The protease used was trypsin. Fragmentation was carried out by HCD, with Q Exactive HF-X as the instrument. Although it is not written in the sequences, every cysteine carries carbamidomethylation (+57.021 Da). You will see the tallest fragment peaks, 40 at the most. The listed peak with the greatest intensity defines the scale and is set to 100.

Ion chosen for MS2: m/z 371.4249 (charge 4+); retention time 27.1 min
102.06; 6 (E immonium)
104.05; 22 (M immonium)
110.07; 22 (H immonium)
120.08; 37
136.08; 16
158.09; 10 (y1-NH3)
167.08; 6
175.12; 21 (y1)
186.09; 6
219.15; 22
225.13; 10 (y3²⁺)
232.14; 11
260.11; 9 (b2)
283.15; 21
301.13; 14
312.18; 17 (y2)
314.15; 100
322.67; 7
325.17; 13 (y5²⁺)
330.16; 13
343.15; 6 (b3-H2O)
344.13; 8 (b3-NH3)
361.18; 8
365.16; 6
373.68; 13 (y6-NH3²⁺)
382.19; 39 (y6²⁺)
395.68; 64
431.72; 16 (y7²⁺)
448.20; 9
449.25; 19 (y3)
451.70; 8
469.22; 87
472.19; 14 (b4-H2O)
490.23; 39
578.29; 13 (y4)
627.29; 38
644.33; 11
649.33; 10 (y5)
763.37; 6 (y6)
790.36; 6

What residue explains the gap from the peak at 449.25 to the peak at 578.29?
The residue mass of glutamate (E) is 129.04, which matches the gap of 129.04.

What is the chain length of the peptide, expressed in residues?
A total of 12 residues.

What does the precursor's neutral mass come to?
That works out to 1481.670 Da: (m/z − 1.00728) × 4.

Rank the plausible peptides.
QMTEMVNAEHHR
Posterior probability: 99%